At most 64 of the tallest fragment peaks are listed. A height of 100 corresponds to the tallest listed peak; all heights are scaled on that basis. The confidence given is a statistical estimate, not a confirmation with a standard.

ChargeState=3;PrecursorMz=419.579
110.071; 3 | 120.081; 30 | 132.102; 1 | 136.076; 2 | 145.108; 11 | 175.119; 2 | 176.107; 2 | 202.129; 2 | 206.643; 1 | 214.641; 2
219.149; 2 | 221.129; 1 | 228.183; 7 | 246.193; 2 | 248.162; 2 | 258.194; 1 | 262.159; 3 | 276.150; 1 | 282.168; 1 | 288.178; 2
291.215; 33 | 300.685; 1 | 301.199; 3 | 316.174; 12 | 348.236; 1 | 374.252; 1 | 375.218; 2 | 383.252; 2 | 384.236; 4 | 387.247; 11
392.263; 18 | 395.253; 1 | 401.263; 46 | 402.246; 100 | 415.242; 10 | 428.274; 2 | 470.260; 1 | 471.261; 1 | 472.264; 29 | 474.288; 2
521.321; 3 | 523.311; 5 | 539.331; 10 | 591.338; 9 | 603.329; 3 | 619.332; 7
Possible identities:
  [iTRAQ4plex]-GNVGFVFTK[iTRAQ4plex], 0.99
PTMs: an iTRAQ 4-plex tag on the N-terminus and an iTRAQ 4-plex tag on K9 | Elemental formula: C54[13C]6H93N13[15N]2O14 | Calculated monoisotopic mass: 1255.7168 Da | Cleavages seen: 8 of 8 | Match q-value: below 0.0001 | Organism: Mus musculus | Neutral mass: 1255.715 Da
Ion assignments:
- 120.081: imm(F)
- 145.108: whole tag
- 202.129: b(1)
- 288.178: a(2)
- 291.215: y(1)
- 316.174: b(2)
- 374.252: y(2)-18
- 384.236: y(5)-18^2+
- 387.247: a(3)
- 392.263: y(2)
- 415.242: b(3)
- 472.264: b(4)
- 521.321: y(3)-18
- 539.331: y(3)
- 591.338: a(5)
- 619.332: b(5)

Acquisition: organism=Mus musculus. Digestion: trypsin. Tandem mass spectra were obtained on Q Exactive.